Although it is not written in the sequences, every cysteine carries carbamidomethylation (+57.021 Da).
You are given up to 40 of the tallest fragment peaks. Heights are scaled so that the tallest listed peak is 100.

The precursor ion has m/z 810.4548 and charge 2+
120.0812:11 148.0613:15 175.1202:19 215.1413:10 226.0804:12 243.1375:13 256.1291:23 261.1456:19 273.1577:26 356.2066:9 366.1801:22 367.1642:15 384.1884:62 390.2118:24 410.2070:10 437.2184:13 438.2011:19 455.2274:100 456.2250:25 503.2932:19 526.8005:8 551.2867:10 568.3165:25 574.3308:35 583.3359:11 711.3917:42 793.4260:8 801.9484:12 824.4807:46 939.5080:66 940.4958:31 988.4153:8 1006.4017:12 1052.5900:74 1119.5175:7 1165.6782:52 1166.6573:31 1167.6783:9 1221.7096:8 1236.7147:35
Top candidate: [Formyl]-LNQALLDLHALGSAR
Assignment confidence: likely, 70%
Observed mass: 1618.895 Da
Interpreted peaks:
y1: 175.1202
b2: 256.1291
y7++: 356.2066
b3-H2O: 366.1801
b3-NH3: 367.1642
b3: 384.1884
y4: 390.2118
b4-H2O: 437.2184
b4-NH3: 438.2011
b4: 455.2274
y5: 503.2932
y10++: 526.8005
b5-NH3: 551.2867
b5: 568.3165
y6: 574.3308
y11++: 583.3359
y7: 711.3917
precursor-NH3++: 801.9484
y8: 824.4807
y9: 939.5080
y10: 1052.5900
y11: 1165.6782
y12: 1236.7147

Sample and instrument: Species of origin: Homo sapiens. Recorded for this sample: material: kidney biopsy, formalin-fixed paraffin-embedded; clinical group: focal segmental glomerulosclerosis (children). The enzyme used for digestion was trypsin. Setup: Q Exactive HF, HCD.